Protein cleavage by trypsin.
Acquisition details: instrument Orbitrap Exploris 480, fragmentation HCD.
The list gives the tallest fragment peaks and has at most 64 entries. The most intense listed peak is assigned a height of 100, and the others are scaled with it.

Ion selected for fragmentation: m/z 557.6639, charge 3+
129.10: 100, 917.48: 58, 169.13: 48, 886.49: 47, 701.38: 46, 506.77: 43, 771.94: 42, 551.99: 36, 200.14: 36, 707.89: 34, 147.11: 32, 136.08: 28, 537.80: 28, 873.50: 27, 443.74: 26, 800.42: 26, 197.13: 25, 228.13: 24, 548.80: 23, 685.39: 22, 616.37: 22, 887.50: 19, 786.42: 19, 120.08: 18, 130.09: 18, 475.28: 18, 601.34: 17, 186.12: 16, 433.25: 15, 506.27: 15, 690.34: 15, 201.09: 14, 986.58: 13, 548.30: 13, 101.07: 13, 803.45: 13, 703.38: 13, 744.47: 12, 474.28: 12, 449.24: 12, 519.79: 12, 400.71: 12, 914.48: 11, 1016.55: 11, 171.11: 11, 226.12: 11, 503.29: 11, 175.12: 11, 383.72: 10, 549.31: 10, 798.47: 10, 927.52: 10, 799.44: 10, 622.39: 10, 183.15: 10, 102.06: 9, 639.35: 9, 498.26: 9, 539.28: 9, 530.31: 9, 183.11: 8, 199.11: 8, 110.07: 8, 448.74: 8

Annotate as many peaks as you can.
101.07 -> immonium Q, 102.06 -> immonium E, 129.10 -> b2++, 130.09 -> y1-NH3, 147.11 -> y1, 503.29 -> y4, 519.79 -> b9-NH3++, 551.99 -> precursor-NH3+++, 616.37 -> y5, 685.39 -> b6, 707.89 -> y12++, 744.47 -> y6, 771.94 -> y13++, 798.47 -> b7, 873.50 -> y7, 927.52 -> b8, 986.58 -> y8

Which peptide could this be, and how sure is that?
{"KKADELIEKLEQVK": "99%"}

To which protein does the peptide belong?
Zn-finger, ZPR1 type:Zn-finger, ZPR1-related type (MMP1446, Q6LXA6, Methanococcus maripaludis), residues 131 to 144.

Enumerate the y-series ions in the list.
y1, y4, y5, y6, y7, y8, y12 and y13.

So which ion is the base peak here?
The ion b2++ gives the peak at m/z 129.10; it corresponds to the first 2 residues (KK), charge 2+.

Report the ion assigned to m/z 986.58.
m/z 986.58 is due to y8, that is, the last 8 residues (IEKLEQVK), charge 1+.